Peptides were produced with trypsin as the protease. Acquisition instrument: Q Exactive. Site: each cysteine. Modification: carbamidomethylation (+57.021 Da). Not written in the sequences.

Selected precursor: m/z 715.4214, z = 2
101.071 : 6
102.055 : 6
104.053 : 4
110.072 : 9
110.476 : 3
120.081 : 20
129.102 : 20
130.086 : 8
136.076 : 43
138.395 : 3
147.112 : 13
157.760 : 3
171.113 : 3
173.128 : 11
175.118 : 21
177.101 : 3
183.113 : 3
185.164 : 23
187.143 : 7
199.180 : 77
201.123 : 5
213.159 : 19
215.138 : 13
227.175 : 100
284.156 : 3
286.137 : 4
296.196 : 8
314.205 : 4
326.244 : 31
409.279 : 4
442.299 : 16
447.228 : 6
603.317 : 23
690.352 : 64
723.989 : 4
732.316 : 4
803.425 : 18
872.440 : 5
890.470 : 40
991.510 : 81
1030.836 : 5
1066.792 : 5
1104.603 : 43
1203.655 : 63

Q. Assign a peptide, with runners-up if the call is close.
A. IIVITSISGVTGNR
Confidence: very strong

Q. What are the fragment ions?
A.
* 227.175 = b2
* 991.510 = y10
* 199.180 = a2
* 690.352 = y7
* 1203.655 = y12
* 1104.603 = y11
* 890.470 = y9
* 326.244 = b3
* 185.164 = int(IV-CO)
* 603.317 = y6
* 175.118 = y1
* 213.159 = int(IV)
* 803.425 = y8
* 215.138 = int(IT)
* 173.128 = int(SI-CO)
* 296.196 = int(VIT-H2O)
* 187.143 = int(IT-CO)
* 447.228 = y4
* 201.123 = int(SI)
* 314.205 = int(VIT)
* 183.113 = int(SI-H2O)

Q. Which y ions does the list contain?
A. y1, y4, y6, y7, y8, y9, y10, y11 and y12.

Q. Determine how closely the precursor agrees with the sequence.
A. Calc. m/z 715.4223, error -1.2 ppm.

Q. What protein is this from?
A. 3-oxoacyl-[acyl-carrier-protein] reductase (HMPREF9195_00726, A0AA87NRB6, Treponema medium), residues 138 to 151.

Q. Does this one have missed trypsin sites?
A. No missed sites.